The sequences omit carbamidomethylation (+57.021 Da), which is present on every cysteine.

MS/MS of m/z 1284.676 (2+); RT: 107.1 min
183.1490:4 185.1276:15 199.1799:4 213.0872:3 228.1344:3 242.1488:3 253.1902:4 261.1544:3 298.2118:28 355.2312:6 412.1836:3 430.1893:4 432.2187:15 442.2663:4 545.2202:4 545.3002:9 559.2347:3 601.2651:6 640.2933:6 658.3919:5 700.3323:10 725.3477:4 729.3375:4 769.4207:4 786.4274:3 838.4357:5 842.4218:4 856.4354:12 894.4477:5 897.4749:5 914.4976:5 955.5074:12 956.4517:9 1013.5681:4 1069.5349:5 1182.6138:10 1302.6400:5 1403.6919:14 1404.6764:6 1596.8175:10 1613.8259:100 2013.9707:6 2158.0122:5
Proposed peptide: ALIIGSGDEVPITCEVQQLLGNNK [0.99]
PTMs: only the fixed ones
Calculated monoisotopic mass: 2567.3265 Da
Share of listed intensity explained: 77%
Cleavages seen: 14 of 23
Protein match: ATP synthase subunit beta (atpB, G9FI98)
Protein's organism: Phaeocystis antarctica
Measured neutral mass: 2567.337 Da
Marked peaks:
185.1276 b2
228.1344 int VQ
242.1488 int QL
261.1544 y2
298.2118 b3
355.2312 int QLL
432.2187 y4
545.3002 y5
601.2651 int PITCE
658.3919 y6
700.3323 int PITCEV
769.4207 y7-NH3
838.4357 b9-H2O
856.4354 b9
897.4749 y8-NH3
914.4976 y8
955.5074 b10
1013.5681 y9
1302.6400 y11
1403.6919 y12
1596.8175 y14-NH3
1613.8259 y14
2013.9707 y18
2158.0122 y20

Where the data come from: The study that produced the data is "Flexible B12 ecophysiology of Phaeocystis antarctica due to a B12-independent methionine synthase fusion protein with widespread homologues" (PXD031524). In terms of species, the sample is from Phaeocystis antarctica. Proteolytic enzyme: trypsin. Mass spectrometer: Q Exactive.